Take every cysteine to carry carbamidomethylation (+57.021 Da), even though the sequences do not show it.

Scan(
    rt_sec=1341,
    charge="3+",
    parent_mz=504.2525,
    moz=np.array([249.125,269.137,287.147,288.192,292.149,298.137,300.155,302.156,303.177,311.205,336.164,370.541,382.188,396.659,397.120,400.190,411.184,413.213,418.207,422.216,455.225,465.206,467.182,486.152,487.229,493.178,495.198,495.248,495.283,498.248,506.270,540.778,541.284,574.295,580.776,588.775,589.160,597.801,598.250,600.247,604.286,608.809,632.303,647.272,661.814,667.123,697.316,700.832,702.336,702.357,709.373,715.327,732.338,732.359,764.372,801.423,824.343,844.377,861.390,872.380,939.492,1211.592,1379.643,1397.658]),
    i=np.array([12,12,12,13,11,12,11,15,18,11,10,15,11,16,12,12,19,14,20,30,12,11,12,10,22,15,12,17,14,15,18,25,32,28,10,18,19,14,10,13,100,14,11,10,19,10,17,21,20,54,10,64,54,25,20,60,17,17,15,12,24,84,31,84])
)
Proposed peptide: LGEMAAHVQAAEQR, 0.99
Molecular formula: C62H103N21O21S; Monoisotopic mass: 1509.7358 Da; Bond coverage: 7 of 13; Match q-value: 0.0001; From protein: Localization factor PodJL (podJ, B8GXA0); Protein's organism: Caulobacter vibrioides; Residues the ladder does not order: G2-E3, A5-H7, A10-E12, Q13-R14
Peak identities:
300.155,b3
303.177,y2
498.248,precursor-H2O+++
540.778,y10++
541.284,y10++ 13C
574.295,y5
661.814,y12-H2O++
702.357,y6
801.423,y7
1211.592,y11
1379.643,y13-H2O
1397.658,y13

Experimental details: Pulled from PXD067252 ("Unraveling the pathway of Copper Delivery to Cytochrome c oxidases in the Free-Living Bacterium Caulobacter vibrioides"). Organism(s): Caulobacter vibrioides NA1000. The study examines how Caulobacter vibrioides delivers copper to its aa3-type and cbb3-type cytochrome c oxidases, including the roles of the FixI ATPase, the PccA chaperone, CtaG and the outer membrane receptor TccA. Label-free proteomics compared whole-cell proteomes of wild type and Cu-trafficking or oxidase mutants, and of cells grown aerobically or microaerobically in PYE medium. Sample details: strain: NA1000; material: whole cells. Digestion of the proteins employed trypsin. Measured on timsTOF Pro.